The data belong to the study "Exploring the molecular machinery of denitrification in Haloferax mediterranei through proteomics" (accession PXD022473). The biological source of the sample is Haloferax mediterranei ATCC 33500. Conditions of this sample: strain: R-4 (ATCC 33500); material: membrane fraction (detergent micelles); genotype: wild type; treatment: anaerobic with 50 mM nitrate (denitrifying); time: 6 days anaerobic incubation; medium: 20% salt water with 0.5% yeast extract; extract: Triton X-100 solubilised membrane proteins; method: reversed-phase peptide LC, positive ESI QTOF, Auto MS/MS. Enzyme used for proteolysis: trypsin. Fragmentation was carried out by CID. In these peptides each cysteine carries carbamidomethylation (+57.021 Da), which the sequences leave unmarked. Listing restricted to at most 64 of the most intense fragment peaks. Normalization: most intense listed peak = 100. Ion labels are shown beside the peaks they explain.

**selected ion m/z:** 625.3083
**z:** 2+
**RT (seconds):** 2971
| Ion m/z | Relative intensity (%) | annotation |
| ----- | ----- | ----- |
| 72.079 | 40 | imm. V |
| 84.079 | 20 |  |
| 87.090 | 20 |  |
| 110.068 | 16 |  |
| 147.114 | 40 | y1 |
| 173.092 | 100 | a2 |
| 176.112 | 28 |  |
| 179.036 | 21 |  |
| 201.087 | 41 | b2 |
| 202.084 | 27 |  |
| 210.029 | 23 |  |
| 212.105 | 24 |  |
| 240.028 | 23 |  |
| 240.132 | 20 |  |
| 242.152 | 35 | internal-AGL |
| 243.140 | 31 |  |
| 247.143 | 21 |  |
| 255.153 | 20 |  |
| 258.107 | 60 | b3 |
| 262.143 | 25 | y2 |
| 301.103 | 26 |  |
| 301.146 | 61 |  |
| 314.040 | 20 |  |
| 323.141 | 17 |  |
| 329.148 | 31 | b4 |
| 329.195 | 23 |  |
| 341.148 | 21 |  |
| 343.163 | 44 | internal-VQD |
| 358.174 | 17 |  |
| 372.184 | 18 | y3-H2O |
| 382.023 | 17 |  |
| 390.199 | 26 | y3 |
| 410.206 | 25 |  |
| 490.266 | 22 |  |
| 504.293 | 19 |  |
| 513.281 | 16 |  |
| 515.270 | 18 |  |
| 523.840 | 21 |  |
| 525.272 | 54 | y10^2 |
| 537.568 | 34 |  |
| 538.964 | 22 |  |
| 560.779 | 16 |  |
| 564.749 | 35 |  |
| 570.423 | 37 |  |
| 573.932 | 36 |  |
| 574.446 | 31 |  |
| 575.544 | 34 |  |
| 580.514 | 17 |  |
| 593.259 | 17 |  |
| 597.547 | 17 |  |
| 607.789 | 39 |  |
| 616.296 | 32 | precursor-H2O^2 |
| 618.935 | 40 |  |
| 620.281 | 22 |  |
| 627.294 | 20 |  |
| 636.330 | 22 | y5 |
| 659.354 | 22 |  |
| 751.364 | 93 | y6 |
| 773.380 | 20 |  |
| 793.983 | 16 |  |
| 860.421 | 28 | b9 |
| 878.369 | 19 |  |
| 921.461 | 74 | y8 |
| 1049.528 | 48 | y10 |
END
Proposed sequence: AEGAGLDFVQDK [99%]
Modifications: none
Elemental formula: C54H84N14O20
Calculated mass: 1248.5986 Da
Intensity explained: 42%
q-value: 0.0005
Protein: CoA-binding protein (HFX_1503, I3R4Q0)
Taxon: Haloferax mediterranei
Measured neutral mass: 1248.602 Da
Order not fixed by the main ion series: A1-E2, G5-L6, F8-V9